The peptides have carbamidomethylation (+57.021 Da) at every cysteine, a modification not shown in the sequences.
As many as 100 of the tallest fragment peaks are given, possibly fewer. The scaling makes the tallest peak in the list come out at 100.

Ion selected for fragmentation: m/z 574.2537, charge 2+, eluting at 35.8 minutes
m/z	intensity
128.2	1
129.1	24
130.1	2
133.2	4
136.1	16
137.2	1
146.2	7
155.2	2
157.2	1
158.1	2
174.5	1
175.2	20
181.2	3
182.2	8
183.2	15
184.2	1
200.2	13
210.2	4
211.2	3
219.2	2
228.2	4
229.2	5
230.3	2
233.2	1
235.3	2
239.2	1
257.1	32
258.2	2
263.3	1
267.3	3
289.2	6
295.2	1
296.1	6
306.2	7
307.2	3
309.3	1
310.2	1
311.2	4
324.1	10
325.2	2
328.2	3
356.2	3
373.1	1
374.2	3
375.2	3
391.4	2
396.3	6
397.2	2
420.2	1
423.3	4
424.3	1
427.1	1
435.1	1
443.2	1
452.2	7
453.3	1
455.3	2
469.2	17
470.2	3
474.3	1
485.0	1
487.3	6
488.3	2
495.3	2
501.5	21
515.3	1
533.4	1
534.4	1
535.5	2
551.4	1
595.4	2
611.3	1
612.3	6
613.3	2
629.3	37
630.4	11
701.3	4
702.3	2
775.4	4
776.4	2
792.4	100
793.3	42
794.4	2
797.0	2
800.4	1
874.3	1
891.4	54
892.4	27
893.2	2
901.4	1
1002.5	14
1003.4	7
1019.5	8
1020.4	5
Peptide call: GAQVYCFM(+15.99)R
ID confidence: 0.99
Modified residues: oxidation on M8
Chemical formula: C49H74N14O14S2
Precursor mass error: -1.9 ppm
Bond coverage: 6 of 8
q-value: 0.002
Precursor neutral mass: 1146.493 Da
Residues the ladder does not order: G1-A2, F7-M8
Explained peaks:
- y_1, 175.2
- y_3, 469.2
- y_4, 629.3
- y_5, 792.4
- y_6, 891.4
- y_7, 1019.5
- b_2, 129.1
- b_3, 257.1
- b_4, 356.2
- y_1-NH3, 158.1
- y_3-NH3, 452.2
- y_4-NH3, 612.3
- y_5-NH3, 775.4
- y_7-NH3, 1002.5
- a_3, 229.2
- a_4, 328.2
- immonium Y, 136.1
- y_3-NH3 13C, 453.3
- y_3 13C, 470.2
- y_4-NH3 13C, 613.3
- y_4 13C, 630.4
- y_5-NH3 13C, 776.4
- y_5 13C, 793.3
- y_6 13C, 892.4
- y_7-NH3 13C, 1003.4
- y_7 13C, 1020.4

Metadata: Enzyme: trypsin. For these measurements the instrument was Orbitrap Fusion and fragmentation was done by HCD. Fragment masses are of low resolution, good to about 0.5 m/z.